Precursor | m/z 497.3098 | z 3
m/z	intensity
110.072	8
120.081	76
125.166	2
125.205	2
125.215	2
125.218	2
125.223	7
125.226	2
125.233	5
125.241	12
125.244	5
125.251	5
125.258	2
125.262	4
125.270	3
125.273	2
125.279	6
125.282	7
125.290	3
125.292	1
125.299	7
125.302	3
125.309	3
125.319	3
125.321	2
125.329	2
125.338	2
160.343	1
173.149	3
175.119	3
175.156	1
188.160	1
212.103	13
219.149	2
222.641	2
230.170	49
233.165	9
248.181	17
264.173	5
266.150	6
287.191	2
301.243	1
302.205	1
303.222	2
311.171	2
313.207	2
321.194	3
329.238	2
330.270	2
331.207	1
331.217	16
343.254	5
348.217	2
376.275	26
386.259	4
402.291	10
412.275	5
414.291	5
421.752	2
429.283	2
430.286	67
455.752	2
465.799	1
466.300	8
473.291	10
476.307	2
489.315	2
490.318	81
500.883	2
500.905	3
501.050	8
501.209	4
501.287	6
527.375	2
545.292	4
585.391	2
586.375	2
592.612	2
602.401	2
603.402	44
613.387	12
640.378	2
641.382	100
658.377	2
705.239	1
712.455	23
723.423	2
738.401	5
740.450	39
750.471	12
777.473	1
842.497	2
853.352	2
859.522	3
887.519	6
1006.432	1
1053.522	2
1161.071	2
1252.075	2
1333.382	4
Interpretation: [TMT6plex]-TVPNVFINK[TMT6plex]
Chance of being right: 0.99
Calculated monoisotopic mass: 1488.9070 Da
Explained intensity: 70%
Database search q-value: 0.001
Residues the ladder does not order: P3-N4
Assignments: 641.38 = b4, 490.32 = y2, 120.08 = immonium F, 430.29 = b2, 230.17 = intact tag, 603.40 = y3, 740.45 = b5, 376.28 = y1, 712.46 = a5, 331.22 = b1, 212.10 = internal PN, 613.39 = a4, 750.47 = y4, 473.29 = y2-NH3, 402.29 = a2, 887.52 = b6, 412.28 = b2-H2O, 859.52 = a6, 586.38 = y3-NH3, 303.22 = a1, 585.39 = y3-H2O, 311.17 = internal VPN, 723.42 = b5-NH3, 302.21 = y3 2+

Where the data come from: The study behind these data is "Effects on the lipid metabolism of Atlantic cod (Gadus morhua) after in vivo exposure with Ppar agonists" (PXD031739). Sample species: Gadus morhua. The sample: material: liver. Enzyme used for proteolysis: trypsin. Instrument: Q Exactive; fragmentation: HCD.